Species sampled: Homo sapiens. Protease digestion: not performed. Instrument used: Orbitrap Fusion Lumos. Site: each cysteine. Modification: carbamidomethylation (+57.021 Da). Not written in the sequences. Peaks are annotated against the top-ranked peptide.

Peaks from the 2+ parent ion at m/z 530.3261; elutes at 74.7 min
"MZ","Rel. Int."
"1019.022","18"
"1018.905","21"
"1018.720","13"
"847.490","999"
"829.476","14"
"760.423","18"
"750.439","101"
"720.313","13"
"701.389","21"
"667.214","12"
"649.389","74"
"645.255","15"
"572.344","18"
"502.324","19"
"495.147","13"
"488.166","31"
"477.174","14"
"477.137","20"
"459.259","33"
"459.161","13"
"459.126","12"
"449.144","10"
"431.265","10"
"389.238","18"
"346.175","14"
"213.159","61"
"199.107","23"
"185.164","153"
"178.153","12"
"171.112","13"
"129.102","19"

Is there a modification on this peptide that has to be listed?
The answer is no.

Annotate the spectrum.
389.238,y3
502.324,y4
649.389,y5
750.439,y6
847.490,y7
213.159,b2
129.102,y1-H2O
829.476,y7-H2O
185.164,a2
171.112,internal PT-CO
199.107,internal PT
346.175,internal PTF
459.259,internal LPTF
572.344,internal PTFIL
701.389,internal PTFILE

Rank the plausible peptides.
1. VLPTFILEK, high, 99%

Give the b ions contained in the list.
b2.

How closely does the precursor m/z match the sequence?
The m/z calculates to 530.3261, so the error is +0.1 ppm.

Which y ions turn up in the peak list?
y3, y4, y5, y6 and y7.

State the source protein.
Oxysterol-binding protein-related protein 11 (OSBPL11, Q9BXB4), residues 387 to 395; number of other genes with the same peptide: 1.